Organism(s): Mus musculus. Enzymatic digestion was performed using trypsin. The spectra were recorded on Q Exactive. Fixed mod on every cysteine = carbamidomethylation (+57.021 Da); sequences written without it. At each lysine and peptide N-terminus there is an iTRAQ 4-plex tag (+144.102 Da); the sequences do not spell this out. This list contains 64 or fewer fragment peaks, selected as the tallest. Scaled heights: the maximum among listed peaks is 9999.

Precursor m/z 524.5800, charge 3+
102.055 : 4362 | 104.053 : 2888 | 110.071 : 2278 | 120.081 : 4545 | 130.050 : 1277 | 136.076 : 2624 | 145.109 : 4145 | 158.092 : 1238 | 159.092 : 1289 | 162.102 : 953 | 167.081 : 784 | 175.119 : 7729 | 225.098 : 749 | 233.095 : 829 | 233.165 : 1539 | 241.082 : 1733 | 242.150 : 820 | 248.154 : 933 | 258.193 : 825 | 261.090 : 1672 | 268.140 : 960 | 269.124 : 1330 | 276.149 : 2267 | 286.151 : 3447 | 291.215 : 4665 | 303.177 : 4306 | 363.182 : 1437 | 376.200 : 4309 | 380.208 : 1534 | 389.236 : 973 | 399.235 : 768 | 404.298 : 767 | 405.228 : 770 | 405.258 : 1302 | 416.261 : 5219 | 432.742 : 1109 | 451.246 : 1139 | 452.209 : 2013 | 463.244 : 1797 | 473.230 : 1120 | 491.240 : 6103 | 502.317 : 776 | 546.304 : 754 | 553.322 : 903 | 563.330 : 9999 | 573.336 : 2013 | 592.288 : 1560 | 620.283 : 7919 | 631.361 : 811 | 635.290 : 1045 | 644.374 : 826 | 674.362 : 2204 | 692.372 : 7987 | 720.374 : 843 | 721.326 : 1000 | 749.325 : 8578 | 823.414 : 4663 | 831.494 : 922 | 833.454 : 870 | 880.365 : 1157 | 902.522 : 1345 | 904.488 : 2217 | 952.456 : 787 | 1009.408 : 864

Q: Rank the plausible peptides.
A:
1. MSQEEMEFIQR [0.99]

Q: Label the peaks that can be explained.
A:
| m/z | ion |
|---|---|
| 102.055 | Imm-E |
| 104.053 | Imm-M |
| 120.081 | Imm-F |
| 145.109 | whole tag |
| 158.092 | y1-NH3 |
| 175.119 | y1 |
| 233.095 | int. EM-CO |
| 242.150 | int. IQ |
| 248.154 | a1 |
| 261.090 | int. EM |
| 276.149 | b1 |
| 286.151 | y2-NH3 |
| 303.177 | y2 |
| 363.182 | b2 |
| 399.235 | y3-NH3 |
| 416.261 | y3 |
| 463.244 | a3 |
| 473.230 | b3-H2O |
| 491.240 | b3 |
| 546.304 | y4-NH3 |
| 563.330 | y4 |
| 592.288 | a4 |
| 620.283 | b4 |
| 674.362 | y5-H2O |
| 692.372 | y5 |
| 721.326 | a5 |
| 749.325 | b5 |
| 823.414 | y6 |
| 880.365 | b6 |
| 952.456 | y7 |
| 1009.408 | b7 |

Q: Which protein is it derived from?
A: Alpha-ketoglutarate dehydrogenase component 4 (Kgd4, Q9CQX8), residues 88 to 98 (not unique: other genes encoding it, 1).

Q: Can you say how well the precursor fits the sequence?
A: The mass error is -3.8 ppm, as the calculated m/z is 524.5820.

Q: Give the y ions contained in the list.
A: y1, y2, y3, y4, y5, y6 and y7.

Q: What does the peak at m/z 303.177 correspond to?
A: m/z 303.177, ion y2, the last 2 residues (QR), charge 1+.